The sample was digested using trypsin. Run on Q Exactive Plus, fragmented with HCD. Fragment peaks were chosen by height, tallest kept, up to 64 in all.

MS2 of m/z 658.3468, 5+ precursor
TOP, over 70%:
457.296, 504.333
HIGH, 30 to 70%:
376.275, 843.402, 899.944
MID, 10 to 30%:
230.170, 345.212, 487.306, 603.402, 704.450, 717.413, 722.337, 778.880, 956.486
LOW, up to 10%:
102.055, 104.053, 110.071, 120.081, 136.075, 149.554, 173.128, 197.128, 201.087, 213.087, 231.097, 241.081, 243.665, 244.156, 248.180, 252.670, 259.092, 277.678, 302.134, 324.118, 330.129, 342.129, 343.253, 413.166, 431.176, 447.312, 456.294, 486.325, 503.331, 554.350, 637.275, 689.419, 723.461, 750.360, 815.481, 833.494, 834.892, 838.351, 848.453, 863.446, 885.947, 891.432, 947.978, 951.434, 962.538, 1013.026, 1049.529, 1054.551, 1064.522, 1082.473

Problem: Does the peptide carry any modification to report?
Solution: Yes; a TMT 6/10/11-plex tag on the N-terminus, carbamidomethylation on C9 and a TMT 6/10/11-plex tag on K24.

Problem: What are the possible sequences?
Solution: (tmt)-INPYMSNPC(cam)HIELILTEAEETVQK(tmt)
Certainty: 99%
Also possible: n/a

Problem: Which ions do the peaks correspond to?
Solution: 102.06 is Imm-E, 104.05 is Imm-M, 110.07 is Imm-H, 136.08 is Imm-Y, 201.09 is int. EA, 213.09 is int. TE-H2O, 230.17 is whole tag, 231.10 is int. TE, 241.08 is int. EE-H2O, 244.16 is y2-NH3^2, 252.67 is y2^2, 259.09 is int. EE, 302.13 is int. TEA, 330.13 is int. EAE, 343.25 is b1, 376.28 is y1, 431.18 is int. TEAE, 457.30 is b2, 486.33 is y2-H2O, 487.31 is y2-NH3, 504.33 is y2, 554.35 is b3, 603.40 is y3, 637.28 is int. PC(cam)HIE, 689.42 is a4, 704.45 is y4, 717.41 is b4, 722.34 is b10^2, 750.36 is int. PC(cam)HIEL, 778.88 is b11^2, 815.48 is y5-H2O, 833.49 is y5, 834.89 is b12-NH3^2, 843.40 is b12^2, 848.45 is b5, 891.43 is b13-NH3^2, 899.94 is b13^2, 947.98 is b14-NH3^2, 956.49 is b14^2, 962.54 is y6, 1013.03 is b15^2, 1049.53 is b7, 1054.55 is b16-H2O^2

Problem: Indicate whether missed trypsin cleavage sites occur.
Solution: No site was missed.

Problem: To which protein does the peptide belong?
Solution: Large ribosomal subunit protein uL22 (CTHT_0067970, G0SGY1, Chaetomium thermophilum), residues 136 to 159.

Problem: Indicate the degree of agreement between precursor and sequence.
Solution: The m/z should be 658.3469 in theory, so the error is -0.2 ppm.

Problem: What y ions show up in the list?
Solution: y1, y2, y3, y4, y5 and y6.